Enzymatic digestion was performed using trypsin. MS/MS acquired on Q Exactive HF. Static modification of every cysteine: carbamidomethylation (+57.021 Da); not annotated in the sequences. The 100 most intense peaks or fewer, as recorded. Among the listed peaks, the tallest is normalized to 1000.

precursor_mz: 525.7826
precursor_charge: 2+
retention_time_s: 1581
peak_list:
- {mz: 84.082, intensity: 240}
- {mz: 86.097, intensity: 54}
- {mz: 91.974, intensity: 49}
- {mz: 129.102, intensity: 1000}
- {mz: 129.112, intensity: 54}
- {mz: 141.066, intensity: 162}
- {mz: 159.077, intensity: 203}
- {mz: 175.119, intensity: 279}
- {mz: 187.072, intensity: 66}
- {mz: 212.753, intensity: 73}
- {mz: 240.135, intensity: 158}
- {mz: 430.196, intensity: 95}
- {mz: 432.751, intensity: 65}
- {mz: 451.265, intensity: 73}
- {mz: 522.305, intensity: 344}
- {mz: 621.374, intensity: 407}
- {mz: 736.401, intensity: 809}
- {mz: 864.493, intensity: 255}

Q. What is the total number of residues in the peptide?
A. The peptide has 9 residues.

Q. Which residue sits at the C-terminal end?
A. Arginine, written R.

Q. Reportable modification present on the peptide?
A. No, none to report.

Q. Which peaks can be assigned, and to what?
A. y1 = 175.12; y3 = 451.27; y4 = 522.31; y5 = 621.37; y6 = 736.40; y7 = 864.49; y7^2 = 432.75; b2 = 187.07; b4 = 430.20; a2 = 159.08; imm. K-NH3 = 84.08; imm. L/I = 86.10

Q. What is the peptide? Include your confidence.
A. GEKDVAYLR
Est. probability: 99%

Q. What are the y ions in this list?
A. y1, y3, y4, y5, y6 and y7.